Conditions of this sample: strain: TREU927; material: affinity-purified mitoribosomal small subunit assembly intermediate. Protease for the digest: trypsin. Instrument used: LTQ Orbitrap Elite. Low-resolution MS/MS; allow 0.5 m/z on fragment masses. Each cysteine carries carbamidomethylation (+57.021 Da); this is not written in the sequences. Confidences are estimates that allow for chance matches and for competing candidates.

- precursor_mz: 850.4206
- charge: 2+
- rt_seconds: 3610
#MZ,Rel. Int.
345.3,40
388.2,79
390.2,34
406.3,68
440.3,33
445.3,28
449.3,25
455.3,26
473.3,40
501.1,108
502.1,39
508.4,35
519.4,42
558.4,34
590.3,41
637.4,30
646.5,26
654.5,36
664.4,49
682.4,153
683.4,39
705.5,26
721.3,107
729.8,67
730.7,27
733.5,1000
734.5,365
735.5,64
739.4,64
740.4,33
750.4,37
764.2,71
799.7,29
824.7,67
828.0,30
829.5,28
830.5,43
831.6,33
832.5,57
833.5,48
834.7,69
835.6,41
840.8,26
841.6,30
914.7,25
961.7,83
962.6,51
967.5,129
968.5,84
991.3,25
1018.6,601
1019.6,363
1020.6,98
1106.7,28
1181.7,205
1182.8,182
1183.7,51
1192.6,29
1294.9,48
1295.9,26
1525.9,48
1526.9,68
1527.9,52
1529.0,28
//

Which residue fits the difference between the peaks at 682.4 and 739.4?
Here the gap is 57.0, a match for glycine (G) with its residue mass of 57.0.

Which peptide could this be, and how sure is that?
  EFELYGLDPQYAVR	0.99

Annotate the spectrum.
y3: 345.3
y4: 508.4
y6: 733.5
y8: 961.7
y9: 1018.6
y10: 1181.7
y11: 1294.9
b3: 406.3
b4: 519.4
b5: 682.4
b6: 739.4
b8: 967.5
b10: 1192.6
b13: 1525.9
y7-H2O: 830.5
b3-H2O: 388.2
b5-H2O: 664.4
b6-H2O: 721.3
y9-H2O²⁺ or b4-H2O: 501.1
precursor-H2O²⁺: 841.6
b5 iso1: 683.4
y6 iso1: 734.5
b6 iso1: 740.4
y8 iso1: 962.6
b8 iso1: 968.5
y9 iso1: 1019.6
y10 iso1: 1182.8
y11 iso1: 1295.9

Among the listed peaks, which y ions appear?
y3, y4, y6, y8, y9, y10 and y11.

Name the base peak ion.
Ion y6 is the peak at m/z 733.5: the last 6 residues (PQYAVR), charge 1+.

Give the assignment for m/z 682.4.
That peak, m/z 682.4, is b5: the first 5 residues (EFELY), charge 1+.